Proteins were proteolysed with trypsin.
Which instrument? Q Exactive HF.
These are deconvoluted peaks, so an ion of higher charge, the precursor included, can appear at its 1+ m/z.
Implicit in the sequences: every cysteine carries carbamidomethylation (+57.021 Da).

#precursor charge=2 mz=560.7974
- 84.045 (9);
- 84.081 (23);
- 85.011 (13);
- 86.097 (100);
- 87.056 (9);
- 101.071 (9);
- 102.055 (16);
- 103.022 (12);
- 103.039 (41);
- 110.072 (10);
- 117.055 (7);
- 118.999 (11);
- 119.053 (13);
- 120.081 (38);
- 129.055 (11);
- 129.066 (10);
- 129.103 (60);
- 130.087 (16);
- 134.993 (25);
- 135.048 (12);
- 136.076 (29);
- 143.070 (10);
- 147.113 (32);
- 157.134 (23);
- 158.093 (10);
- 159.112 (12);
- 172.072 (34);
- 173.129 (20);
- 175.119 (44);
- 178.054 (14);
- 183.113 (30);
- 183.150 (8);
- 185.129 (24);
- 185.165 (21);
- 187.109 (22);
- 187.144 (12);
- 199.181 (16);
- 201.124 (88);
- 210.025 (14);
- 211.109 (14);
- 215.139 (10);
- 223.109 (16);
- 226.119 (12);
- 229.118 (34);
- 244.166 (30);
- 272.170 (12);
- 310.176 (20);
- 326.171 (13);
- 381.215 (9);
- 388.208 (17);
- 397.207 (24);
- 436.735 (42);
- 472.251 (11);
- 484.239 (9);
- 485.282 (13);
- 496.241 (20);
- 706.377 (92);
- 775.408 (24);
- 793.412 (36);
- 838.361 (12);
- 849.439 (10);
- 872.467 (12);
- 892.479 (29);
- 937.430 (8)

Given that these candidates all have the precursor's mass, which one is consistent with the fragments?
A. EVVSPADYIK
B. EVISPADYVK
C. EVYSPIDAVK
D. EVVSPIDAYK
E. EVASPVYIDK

D

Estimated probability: 0.99
Identified fragments: y1 +K (147.113); y2 +Y (310.176); y3 +A (381.215); y4 +D (496.241); y6 +PI (706.377); y7 +S (793.412); y7++ (397.207); y8 +V (892.479); b2 +EV (229.118); y1-H2O (129.103); y1-NH3 (130.087); b2-H2O (211.109); a1 (102.055); a2 (201.124); VS-CO internal (159.112); VS internal (187.109); PID internal (326.171); immonium E-H2O (84.045); immonium K-NH3 (84.081); immonium L/I (86.097); immonium Y (136.076)